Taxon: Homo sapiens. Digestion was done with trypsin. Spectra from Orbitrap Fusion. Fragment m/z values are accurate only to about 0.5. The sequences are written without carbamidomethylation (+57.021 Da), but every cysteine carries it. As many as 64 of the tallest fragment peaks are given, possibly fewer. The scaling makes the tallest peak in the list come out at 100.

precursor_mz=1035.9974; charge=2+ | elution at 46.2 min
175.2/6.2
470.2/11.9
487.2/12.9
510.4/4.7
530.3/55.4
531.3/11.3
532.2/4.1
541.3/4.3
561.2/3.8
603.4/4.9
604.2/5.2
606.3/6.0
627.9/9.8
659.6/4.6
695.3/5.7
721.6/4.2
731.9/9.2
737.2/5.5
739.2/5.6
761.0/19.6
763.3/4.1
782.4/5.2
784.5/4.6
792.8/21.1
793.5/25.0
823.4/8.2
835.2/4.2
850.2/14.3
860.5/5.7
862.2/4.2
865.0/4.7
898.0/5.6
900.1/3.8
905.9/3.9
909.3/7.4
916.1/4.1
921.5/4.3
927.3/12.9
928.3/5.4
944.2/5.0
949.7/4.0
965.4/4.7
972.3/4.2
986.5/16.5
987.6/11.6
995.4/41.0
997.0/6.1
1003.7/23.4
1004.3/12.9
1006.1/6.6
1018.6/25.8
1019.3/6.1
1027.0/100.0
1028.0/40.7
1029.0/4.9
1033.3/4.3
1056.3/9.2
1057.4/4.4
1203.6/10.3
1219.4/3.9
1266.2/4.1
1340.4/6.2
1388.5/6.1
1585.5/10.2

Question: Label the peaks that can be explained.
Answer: {"y1": 175.2, "y5": 603.4, "y8": 927.3, "y9": 1056.3, "y10": 1203.6, "y12": 1388.5, "y14 2+": 792.8, "b4": 487.2, "b12": 1340.4, "y8-H2O": 909.3, "b4-NH3": 470.2, "b7-NH3": 737.2, "b8-H2O or y15 2+": 850.2, "prec-H2O 2+": 1027.0, "y8 isotope": 928.3, "y9 isotope": 1057.4}

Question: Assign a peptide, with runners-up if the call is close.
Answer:
  QKDDPVANM(ox)EPVQGENKR | 0.99

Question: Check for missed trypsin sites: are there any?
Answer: 2, on the C-terminal side of K2 and K17.

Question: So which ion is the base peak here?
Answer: For m/z 1027.0, the assignment is prec-H2O 2+: the whole peptide after loss of water.

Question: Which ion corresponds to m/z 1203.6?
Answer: Assignment for m/z 1203.6: y10, i.e. the last 10 residues (MEPVQGENKR), charge 1+.